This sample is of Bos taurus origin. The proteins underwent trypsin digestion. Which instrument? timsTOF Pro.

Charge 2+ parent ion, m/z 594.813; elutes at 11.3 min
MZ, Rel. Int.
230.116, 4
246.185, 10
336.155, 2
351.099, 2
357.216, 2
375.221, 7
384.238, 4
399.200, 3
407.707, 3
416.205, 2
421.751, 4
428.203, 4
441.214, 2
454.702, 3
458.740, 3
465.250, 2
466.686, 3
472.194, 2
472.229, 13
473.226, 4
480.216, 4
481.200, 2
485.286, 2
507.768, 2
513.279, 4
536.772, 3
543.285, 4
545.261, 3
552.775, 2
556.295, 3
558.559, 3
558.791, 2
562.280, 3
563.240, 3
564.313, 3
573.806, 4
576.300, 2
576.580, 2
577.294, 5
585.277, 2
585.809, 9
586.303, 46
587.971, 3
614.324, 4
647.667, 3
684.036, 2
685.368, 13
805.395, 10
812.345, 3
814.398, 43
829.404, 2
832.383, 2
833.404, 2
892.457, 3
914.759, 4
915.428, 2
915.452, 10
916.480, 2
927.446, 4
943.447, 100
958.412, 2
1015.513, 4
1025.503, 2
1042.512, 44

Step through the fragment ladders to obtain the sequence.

The precursor appears at m/z 594.813 with charge 2+; its neutral mass is 1187.611 Da.

y ions read from the C-terminal end; the starting point is water plus a proton (19.018):
y2 246.185: +227.167 = tentatively K + V, order unknown
y3 375.221: +129.036 = E
y 805.395: +430.174 = a gap (residues unknown)
Last y -> MH+ (whole peptide): 383.22 = a gap (residues unknown)

In the b series, reading runs from the N-terminus and begins at a proton (1.007):
b 384.238: +383.231 = a gap (residues unknown)
b 513.279: +129.041 = E
b 614.324: +101.045 = T
b 685.368: +71.044 = A
b 814.398: +129.030 = E
b 943.447: +129.049 = E
b 1042.512: +99.065 = V
From the final b ion to the whole peptide (MH+ minus water): 128.10 = K

Partial sequence: <383.231>ETAEEVK.

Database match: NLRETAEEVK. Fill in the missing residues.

NLR weighs 383.228, for the gap of 383.231.
Peptide mass: 1187.615 Da (calculated).

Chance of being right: 99%
Fragment annotation: y2 246.185; y3 375.221; y7 805.395; b3 384.238; b4 513.279; b5 614.324; b6 685.368; b7 814.398; b7²⁺ 407.707; b8 943.447; b8²⁺ 472.229; b9 1042.512; y3-H2O 357.216; b7-NH3²⁺ 399.200; b9-NH3 1025.503; a4 485.286; a8 915.452; prec-H2O²⁺ 585.809; prec-NH3²⁺ 586.303